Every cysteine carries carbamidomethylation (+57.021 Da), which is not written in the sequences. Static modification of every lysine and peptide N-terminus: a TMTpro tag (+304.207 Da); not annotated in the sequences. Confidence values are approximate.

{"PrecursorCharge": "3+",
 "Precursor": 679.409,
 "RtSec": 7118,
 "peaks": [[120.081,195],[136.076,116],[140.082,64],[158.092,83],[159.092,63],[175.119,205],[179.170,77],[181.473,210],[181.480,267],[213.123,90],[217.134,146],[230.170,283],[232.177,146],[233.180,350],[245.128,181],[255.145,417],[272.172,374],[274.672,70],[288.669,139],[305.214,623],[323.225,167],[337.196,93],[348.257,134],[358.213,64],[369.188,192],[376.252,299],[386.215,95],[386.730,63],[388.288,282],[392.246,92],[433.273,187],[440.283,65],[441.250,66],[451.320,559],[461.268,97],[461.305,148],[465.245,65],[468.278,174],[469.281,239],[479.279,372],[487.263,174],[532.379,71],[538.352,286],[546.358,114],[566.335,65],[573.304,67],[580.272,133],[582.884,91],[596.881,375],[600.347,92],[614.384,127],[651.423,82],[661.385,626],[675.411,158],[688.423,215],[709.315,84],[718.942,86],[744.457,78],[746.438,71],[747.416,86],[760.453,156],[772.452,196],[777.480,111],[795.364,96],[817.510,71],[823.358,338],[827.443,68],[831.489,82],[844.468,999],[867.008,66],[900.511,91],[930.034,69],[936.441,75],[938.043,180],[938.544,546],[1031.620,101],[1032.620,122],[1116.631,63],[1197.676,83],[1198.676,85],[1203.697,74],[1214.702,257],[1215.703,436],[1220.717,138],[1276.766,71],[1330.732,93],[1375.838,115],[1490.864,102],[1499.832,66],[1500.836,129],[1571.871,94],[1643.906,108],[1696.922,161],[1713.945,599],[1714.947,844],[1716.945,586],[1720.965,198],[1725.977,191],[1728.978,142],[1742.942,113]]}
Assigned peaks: F immonium at 120.081, y1-NH3 at 158.092, y1 at 175.119, y2-NH3 at 255.145, y2 at 272.172, cleaved tag at 305.214, a1 at 348.257, internal PFI at 358.213, y3-NH3 at 369.188, b1 at 376.252, y3 at 386.215, b2 at 433.273, y4 at 487.263, b3 at 546.358, internal PFITN at 573.304, b6++ at 596.881, y5 at 600.347, b4 at 661.385, y9++ at 688.423, b8++ at 718.942, internal DVKP at 744.457, y6 at 747.416, b5 at 760.453, y7-NH3 at 827.443, y7 at 844.468, y8 at 1276.766, y9 at 1375.838, y10 at 1490.864
Best hit: AGLDVKPFITNPR - 99%
Modified residues: only the fixed ones
Chemical formula: C81[13C]14H156N20[15N]4O24
Theoretical neutral mass: 2035.2075 Da
Explained intensity: 34%
Taxon: Mus musculus
Precursor neutral mass: 2035.205 Da
Order not fixed by the main ion series: none

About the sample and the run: Organisms in this study: Homo sapiens and Mus musculus. Sample details: run type: fraction series; material: hippocampus; tmt channels: wild type and Crbn knockout mice (4 each); fraction: 7. Cleaved with trypsin. The fragmentation method was HCD, and the measurements were made on Orbitrap Eclipse.